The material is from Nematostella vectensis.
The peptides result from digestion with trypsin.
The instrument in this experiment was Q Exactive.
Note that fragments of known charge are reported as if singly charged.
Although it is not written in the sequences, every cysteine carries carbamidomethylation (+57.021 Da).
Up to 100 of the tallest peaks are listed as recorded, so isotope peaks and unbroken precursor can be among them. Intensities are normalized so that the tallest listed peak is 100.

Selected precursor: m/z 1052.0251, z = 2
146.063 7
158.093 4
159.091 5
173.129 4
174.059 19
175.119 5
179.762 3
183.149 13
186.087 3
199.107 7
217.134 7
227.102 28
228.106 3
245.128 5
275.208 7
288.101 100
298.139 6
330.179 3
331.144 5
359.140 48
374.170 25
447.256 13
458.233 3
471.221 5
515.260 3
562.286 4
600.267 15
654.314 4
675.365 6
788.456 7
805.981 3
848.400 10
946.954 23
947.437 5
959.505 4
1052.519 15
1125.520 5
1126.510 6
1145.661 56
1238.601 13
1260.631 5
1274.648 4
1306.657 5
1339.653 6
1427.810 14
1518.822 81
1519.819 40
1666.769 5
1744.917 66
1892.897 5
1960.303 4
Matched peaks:
275.208,y2 +KK
447.256,y4 +GD
562.286,y5 +D
675.365,y6 +L
788.456,y7 +L
1145.661,y10 +PFL
1518.822,y13 +PFE
1744.917,y15 +PE
174.059,b1 +[+42.0106]-M
288.101,b2 +N
359.140,b3 +A
146.063,a1
331.144,a3
158.093,int NA-CO
186.087,int NA
199.107,int PE-CO
217.134,int PF-CO
227.102,int PE
245.128,int PF
298.139,int APE
374.170,int EPF
471.221,int PEPF
600.267,int PEPFE
228.106,int PE M+1
1519.819,y13 M+1
Proposed sequence: [+42.0106]-MNAPEPFEPFLLLDGDKK
Probability: 99%
PTMs: acetylation on the N-terminus
Chemical formula: C97H147N21O29S
Monoisotopic mass: 2102.0394 Da
Precursor error: -1.8 ppm
Bond coverage: 10 of 17
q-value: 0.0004
From protein: DNA-directed RNA polymerase RBP11-like dimerisation domain-containing protein (NEMVEDRAFT_v1g117224, A7SGE2)
Protein's organism: Nematostella vectensis
Precursor neutral mass: 2102.036 Da